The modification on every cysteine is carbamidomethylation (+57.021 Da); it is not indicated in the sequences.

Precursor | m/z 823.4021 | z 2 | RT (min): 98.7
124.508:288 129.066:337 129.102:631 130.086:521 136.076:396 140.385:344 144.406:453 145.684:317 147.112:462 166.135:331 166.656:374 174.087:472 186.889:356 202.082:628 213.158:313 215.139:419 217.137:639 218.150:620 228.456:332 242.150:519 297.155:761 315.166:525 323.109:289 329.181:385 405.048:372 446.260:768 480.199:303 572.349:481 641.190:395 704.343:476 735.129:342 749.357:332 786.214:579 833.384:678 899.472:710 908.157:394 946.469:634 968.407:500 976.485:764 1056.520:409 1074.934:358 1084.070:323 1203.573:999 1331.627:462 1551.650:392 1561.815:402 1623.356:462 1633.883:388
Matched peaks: 147.112 -> y1, 218.150 -> y2, 446.260 -> y4, 704.343 -> y6, 833.384 -> y7, 946.469 -> y8, 1203.573 -> y10, 1331.627 -> y11, 202.082 -> b2, 315.166 -> b3, 129.102 -> y1-H2O, 130.086 -> y1-NH3, 329.181 -> y3-H2O, 1056.520 -> y9-H2O, 297.155 -> b3-H2O, 174.087 -> a2
Proposed peptide: NSLQEQLEEEVEAK
Estimated probability: 99%
Mods: none
Protein match: Myosin, heavy chain 11a, smooth muscle (MYH11, A0A671WNR2)
Residues: 1339-1352
Taxon: Sparus aurata

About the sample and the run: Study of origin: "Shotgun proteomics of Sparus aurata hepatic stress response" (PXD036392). Derived from Sparus aurata. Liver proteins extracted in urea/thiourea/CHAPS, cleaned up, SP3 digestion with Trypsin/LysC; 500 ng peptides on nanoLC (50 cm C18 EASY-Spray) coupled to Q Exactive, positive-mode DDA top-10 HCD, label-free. Conditions of this sample: material: liver; trial: overcrowding; time: 54 days. Protease: trypsin. Measurements were performed with Q Exactive as the instrument.